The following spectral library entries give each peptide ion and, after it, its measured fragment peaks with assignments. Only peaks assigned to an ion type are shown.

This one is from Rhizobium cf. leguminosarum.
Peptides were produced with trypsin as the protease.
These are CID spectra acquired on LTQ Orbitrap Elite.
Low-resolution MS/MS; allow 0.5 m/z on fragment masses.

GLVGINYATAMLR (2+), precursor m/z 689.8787
269.92	9	b3
287.93	8	y2
298.95	7	a4
326.99	15	b4
412.04	17	a5
419.05	21	y3
440.11	20	b5
490.04	23	y4
491.20	5	y4 M+1
591.18	24	y5
592.10	10	y5 M+1
604.67	76	y11²⁺
662.20	48	y6
663.20	10	y6 M+1
680.69	26	p-H2O²⁺
700.21	10	b7-NH3
717.27	12	b7
771.22	12	b8-NH3
788.24	7	b8
825.28	33	y7
826.20	13	y7 M+1
889.22	11	b9
921.34	7	y8-H2O
939.34	100	y8
940.36	33	y8 M+1
960.35	10	b10
961.29	5	b10 M+1
1052.40	12	y9
1053.41	5	y9 M+1
1091.30	11	b11
1109.37	55	y10
1110.45	24	y10 M+1
1204.53	5	b12
1208.44	5	y11
Estimated confidence: 0.99

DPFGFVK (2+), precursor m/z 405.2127
184.90	34	a2
194.90	7	b2-H2O
212.84	30	b2
298.95	43	y5²⁺
347.56	77	y6²⁺
360.02	27	b3
360.93	7	b3 M+1
393.14	7	y3
396.01	32	p-H2O²⁺
416.95	3	b4
450.10	63	y4
451.10	14	y4 M+1
564.09	6	b5
597.21	100	y5
598.21	26	y5 M+1
663.19	18	b6
Estimated confidence: 0.98

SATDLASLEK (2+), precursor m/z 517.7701
375.07	2	b4
438.58	10	y8²⁺
470.09	3	b5-H2O
476.15	8	y4
488.09	5	b5
508.60	100	p-H2O²⁺
541.11	2	b6-H2O
547.18	11	y5
548.12	1	y5 M+1
559.09	4	b6
560.02	1	b6 M+1
660.22	4	y6
661.24	2	y6 M+1
775.27	6	y7
876.34	18	y8
877.29	3	y8 M+1
888.24	2	b9
Estimated confidence: 0.99